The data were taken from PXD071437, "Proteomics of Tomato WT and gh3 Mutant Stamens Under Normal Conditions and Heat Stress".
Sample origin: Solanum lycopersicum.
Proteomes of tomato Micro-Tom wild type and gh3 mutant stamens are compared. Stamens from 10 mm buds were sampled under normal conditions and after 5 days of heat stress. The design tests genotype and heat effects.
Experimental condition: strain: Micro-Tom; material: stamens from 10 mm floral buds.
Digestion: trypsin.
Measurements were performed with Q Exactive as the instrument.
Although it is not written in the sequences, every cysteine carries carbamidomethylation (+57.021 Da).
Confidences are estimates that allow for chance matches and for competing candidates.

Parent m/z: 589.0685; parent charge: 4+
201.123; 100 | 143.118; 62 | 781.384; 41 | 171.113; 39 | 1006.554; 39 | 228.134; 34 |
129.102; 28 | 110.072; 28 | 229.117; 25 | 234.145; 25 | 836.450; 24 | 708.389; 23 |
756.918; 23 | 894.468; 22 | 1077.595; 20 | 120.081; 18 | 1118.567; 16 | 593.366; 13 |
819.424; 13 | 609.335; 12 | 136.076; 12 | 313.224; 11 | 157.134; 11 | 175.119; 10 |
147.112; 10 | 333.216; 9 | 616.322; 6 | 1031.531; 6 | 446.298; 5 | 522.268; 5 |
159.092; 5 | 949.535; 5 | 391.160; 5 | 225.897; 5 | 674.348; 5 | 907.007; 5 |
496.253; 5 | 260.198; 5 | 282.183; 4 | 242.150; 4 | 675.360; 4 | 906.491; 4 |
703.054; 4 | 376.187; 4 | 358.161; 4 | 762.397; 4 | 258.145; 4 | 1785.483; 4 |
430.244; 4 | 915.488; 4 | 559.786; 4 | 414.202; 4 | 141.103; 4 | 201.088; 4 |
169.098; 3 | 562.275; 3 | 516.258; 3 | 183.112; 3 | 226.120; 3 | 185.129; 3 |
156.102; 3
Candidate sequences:
1. DIEALGNKPALISHIGDISYAR (firm)
Modified residues: none | Molecular formula: C104H169N29O33 | Calculated monoisotopic mass: 2352.2438 Da | Error: +0.5 ppm | Source protein: Purple acid phosphatase (LOC101250980, A0A3Q7FWW1) | Location: 289-310 | Residues the ladder does not order: D1-I2, A4-L5, G6-K8, A10-L11, G16-D17, S19-A21
Peaks accounted for: 110.072 -> Imm-H, 136.076 -> Imm-Y, 141.103 -> internal PA-CO, 143.118 -> internal LG-CO, 157.134 -> internal AL-CO, 169.098 -> internal PA, 171.113 -> internal LG, 175.119 -> y1, 185.129 -> internal AL, 201.088 -> internal EA, 201.123 -> a2, 229.117 -> b2, 242.150 -> internal ALG, 282.183 -> internal PAL, 358.161 -> b3, 496.253 -> y4, 516.258 -> y9++, 559.786 -> y10++, 609.335 -> y5, 616.322 -> y11++, 708.389 -> y13++, 756.918 -> y14++, 781.384 -> y7, 894.468 -> y8, 906.491 -> y17++, 1031.531 -> y9, 1118.567 -> y10